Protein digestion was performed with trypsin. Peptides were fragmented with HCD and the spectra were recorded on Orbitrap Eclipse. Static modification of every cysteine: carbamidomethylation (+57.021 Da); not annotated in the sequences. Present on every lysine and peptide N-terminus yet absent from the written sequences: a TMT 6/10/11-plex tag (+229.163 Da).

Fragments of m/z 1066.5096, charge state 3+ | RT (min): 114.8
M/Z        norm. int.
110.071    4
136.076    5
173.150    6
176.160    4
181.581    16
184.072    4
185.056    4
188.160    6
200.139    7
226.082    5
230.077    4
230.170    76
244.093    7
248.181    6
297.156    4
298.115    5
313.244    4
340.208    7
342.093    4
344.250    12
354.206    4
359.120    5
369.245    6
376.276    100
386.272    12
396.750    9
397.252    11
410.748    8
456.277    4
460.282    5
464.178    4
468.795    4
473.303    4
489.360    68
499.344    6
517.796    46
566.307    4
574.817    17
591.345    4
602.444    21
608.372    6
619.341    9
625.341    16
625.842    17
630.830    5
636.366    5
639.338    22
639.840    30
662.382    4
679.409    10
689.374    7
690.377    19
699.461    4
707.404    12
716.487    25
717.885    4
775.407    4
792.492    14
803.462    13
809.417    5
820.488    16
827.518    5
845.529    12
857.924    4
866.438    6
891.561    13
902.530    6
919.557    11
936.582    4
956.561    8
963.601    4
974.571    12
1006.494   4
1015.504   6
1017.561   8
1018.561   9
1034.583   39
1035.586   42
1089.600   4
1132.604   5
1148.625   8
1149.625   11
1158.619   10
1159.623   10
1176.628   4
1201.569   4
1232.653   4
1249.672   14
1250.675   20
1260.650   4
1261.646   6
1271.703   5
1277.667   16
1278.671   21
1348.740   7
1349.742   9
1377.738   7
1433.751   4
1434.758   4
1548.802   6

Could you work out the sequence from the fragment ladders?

Taking the precursor at m/z 1066.5096 with its charge of 3+, we get a neutral mass of 3196.507 Da.

y ladder (C-terminus first), start = water + proton (19.018):
y1 376.276: +357.258 = K(+229.16)
y2 489.360: +113.084 = L/I
y3 602.444: +113.084 = L/I
y4 716.487: +114.043 = N
y5 845.529: +129.042 = E
y6 974.571: +129.042 = E
y7 1089.600: +115.029 = D
From the last y ion to the intact peptide (MH+): 2107.91 = a gap, not read here

b ladder from the N-terminus, baseline proton = 1.007:
b1 386.272: +385.265 = R with the terminal +229.16
b2 473.303: +87.031 = S
b3 636.366: +163.063 = Y
b4 707.404: +71.038 = A
b5 820.488: +113.084 = L/I
b6 919.557: +99.069 = V
b7 1034.583: +115.026 = D
b8 1148.625: +114.042 = N
b9 1277.667: +129.042 = E
b? 1433.751: +156.084 = a gap that could be R, or G + V

From b 1433.751, y 1089.600 and the neutral mass: 675.17 = a gap, not read here

These steps get as far as RSYALVDNE[156.084 Da][675.17 Da]DEENLLK, leaving the gaps open. Any L could be I.

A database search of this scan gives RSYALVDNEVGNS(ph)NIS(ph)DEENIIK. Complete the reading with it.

156.084 = VG (calculated 156.090)
675.17 = NS(ph)NIS(ph) (calculated 675.167)
The whole peptide comes to 3196.510 Da, against 3196.507 measured.

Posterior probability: 0.99
Peak identities:
136.076: Imm-Y
226.082: internal NE-H2O
230.077: internal DN
230.170: cleaved tag
244.093: internal NE
354.206: b4²⁺
359.120: internal DNE
376.276: y1
386.272: b1
410.748: b5²⁺
456.277: b2-NH3
460.282: b6²⁺
473.303: b2
489.360: y2
517.796: b7²⁺
566.307: b8-NH3²⁺
574.817: b8²⁺
602.444: y3
608.372: a3
619.341: b3-NH3
630.830: b9-NH3²⁺
636.366: b3
639.338: b9²⁺
639.840: b9²⁺ isotope
679.409: a4
690.377: b4-NH3
699.461: y4-NH3
707.404: b4
716.487: y4
792.492: a5
803.462: b5-NH3
820.488: b5
827.518: y5-H2O
845.529: y5
891.561: a6
902.530: b6-NH3
919.557: b6
956.561: y6-H2O
974.571: y6
1017.561: b7-NH3
1018.561: b7-NH3 isotope
1034.583: b7
1035.586: b7 isotope
1089.600: y7
1148.625: b8
1149.625: b8 isotope
1158.619: y8-H3PO4
1159.623: y8-H3PO4 isotope
1249.672: a9
1250.675: a9 isotope
1260.650: b9-NH3
1261.646: b9-NH3 isotope
1271.703: y9-H3PO4
1277.667: b9
1278.671: b9 isotope
1433.751: b11
1434.758: b11 isotope